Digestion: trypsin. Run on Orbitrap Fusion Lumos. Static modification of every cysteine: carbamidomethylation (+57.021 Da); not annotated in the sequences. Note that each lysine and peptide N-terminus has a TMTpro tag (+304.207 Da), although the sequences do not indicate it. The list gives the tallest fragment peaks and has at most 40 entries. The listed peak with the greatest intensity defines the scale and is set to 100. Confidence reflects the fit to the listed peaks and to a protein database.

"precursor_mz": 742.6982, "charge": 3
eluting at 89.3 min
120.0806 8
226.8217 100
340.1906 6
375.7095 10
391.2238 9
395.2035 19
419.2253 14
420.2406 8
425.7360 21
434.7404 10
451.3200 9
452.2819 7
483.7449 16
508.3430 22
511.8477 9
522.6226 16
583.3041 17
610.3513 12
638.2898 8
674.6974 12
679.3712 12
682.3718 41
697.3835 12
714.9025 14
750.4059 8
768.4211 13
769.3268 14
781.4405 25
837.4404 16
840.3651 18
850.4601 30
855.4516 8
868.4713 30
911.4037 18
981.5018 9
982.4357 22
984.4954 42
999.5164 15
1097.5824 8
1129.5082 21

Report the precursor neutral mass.
2225.073 Da = 3 × (m/z − 1.00728).

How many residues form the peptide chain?
Number of residues: 18.

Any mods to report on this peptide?
Modifications to report: none.

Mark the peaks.
395.20: y3, 638.29: y5, 769.33: y6, 840.37: y7, 911.40: y8, 982.44: y9, 1129.51: y10, 452.28: b1, 610.35: b3, 697.38: b4, 768.42: b5, 855.45: b6, 984.50: b7, 1097.58: b8, 679.37: b4-18, 750.41: b5-18, 837.44: b6-18, 120.08: imm F

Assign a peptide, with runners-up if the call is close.
1. FSASASEIFAAAMQDYGR, almost certain

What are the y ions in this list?
y3, y5, y6, y7, y8, y9 and y10.